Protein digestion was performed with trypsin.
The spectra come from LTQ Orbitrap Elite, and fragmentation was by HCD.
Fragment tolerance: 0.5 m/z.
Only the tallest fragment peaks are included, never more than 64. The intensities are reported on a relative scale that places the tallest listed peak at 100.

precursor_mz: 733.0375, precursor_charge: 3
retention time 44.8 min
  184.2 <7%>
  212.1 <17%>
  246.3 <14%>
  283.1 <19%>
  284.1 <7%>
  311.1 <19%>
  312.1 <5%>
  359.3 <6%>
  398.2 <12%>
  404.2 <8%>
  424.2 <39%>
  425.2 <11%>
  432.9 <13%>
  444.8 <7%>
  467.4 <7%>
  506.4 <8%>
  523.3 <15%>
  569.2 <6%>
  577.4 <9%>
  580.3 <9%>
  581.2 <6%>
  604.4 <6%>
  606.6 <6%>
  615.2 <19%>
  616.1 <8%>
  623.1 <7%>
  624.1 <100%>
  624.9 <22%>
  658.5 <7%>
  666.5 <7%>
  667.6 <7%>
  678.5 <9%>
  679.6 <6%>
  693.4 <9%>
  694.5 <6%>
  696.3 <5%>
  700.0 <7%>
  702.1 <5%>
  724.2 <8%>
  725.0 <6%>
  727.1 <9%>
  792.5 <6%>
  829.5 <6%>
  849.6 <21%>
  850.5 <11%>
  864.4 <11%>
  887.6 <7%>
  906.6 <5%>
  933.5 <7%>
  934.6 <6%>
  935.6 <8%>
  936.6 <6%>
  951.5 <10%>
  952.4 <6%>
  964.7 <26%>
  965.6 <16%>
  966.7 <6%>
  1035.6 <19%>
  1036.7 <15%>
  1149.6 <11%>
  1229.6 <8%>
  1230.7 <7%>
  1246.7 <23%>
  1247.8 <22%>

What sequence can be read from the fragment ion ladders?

A precursor at m/z 733.0375 with charge 3+ means a neutral mass of 2196.091 Da.

Here is the y series, read from the C-terminus and starting from water plus a proton (19.018):
y2 246.3: +227.3 = perhaps A + R, or K/Q + V, or L/I + N (order unknown)
y3 359.3: +113.0 = L/I
y4 506.4: +147.1 = F
y5 577.4: +71.0 = A
y6 678.5: +101.1 = T
y7 792.5: +114.0 = N
y8 849.6: +57.1 = G
y9 964.7: +115.1 = D
y10 1035.6: +70.9 = A
y11 1149.6: +114.0 = N
y12 1246.7: +97.1 = P
The gap from the last y ion to the whole peptide (MH+) is 950.4, which corresponds to an open gap

b series | from N-terminus | start H+ (1.007):
b2 311.1: +310.1 = perhaps F + Y, or M(+15.99) + Y (order unknown)
b3 424.2: +113.1 = L/I
b4 523.3: +99.1 = V
b5 580.3: +57.0 = G
b6 693.4: +113.1 = L/I
b8 864.4: +171.0 = perhaps G + N (order unknown)
b9 951.5: +87.1 = S

These singly charged ions give only part of the sequence: <gap 310.1>LVGL<gap 171.0>SPNADGNTAFL<gap 227.3>. Leu and Ile weigh the same, so both are written L.

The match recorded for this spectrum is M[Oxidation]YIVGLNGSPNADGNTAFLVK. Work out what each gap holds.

310.1 Da is M[Oxidation]Y, whose residues add up to 310.099.
171.0 Da is NG, whose residues add up to 171.064.
227.3 Da is VK, whose residues add up to 227.163.
The whole peptide comes to 2196.089 Da, against 2196.091 measured.

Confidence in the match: firm
Assignments: 246.3 -> y2; 359.3 -> y3; 506.4 -> y4; 577.4 -> y5; 678.5 -> y6; 792.5 -> y7; 849.6 -> y8; 964.7 -> y9; 1035.6 -> y10; 1149.6 -> y11; 1246.7 -> y12; 624.1 -> y12^2; 887.6 -> y18^2; 311.1 -> b2; 424.2 -> b3; 523.3 -> b4; 580.3 -> b5; 693.4 -> b6; 864.4 -> b8; 432.9 -> b8^2; 951.5 -> b9; 1229.6 -> y12-NH3; 658.5 -> y13-H2O^2; 933.5 -> b9-H2O; 283.1 -> a2; 727.1 -> prec-H2O^3; 425.2 -> b3 iso1; 850.5 -> y8 iso1; 952.4 -> b9 iso1; 965.6 -> y9 iso1; 1036.7 -> y10 iso1; 1230.7 -> y12-NH3 iso1; 1247.8 -> y12 iso1